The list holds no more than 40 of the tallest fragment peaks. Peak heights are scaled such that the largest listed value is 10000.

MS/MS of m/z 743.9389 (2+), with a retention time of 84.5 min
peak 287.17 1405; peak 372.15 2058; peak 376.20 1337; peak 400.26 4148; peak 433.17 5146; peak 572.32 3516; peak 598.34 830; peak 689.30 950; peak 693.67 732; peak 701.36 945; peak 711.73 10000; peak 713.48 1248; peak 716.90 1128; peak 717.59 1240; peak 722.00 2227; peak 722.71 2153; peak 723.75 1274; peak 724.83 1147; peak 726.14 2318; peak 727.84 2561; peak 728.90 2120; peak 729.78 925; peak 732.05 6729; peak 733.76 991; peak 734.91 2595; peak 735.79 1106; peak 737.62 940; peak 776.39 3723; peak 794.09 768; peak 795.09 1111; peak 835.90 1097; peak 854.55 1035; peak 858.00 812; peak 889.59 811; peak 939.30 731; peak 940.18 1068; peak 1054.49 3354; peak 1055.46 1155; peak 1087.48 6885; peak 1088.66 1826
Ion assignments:
376.20  y1 +K(tmt)
433.17  y2 +G
776.39  y5 +PMN(deam)
889.59  y6 +L
1087.48  y8 +PT
287.17  b1 +(tmt)-G
400.26  b2 +I
598.34  b4 +PT
1054.49  b8
372.15  a2
734.91  prec-H2O²⁺
1055.46  b8 iso1
1088.66  y8 iso1
Putative peptide: (tmt)-GIPTLPMN(deam)GK(tmt)
Confidence: high, 98%
PTMs: a TMT 6/10/11-plex tag on the N-terminus, deamidation on N8 and a TMT 6/10/11-plex tag on K10
Monoisotopic mass: 1485.8631 Da
Precursor mass error: +0.1 ppm
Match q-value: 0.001
Precursor neutral mass: 1485.863 Da

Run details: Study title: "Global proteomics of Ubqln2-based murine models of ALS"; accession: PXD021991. Species listed for the study: Homo sapiens and Mus musculus. Sample conditions: material: hippocampus; tmt channels: Ubqln2 knockout and wild type littermates mixed; method: TMT10-plex SPS-MS3, Orbitrap Fusion; fraction: 1. Cleaved with trypsin. Fragment ions were generated by CID. MS2 resolution: low (0.5 m/z tolerance).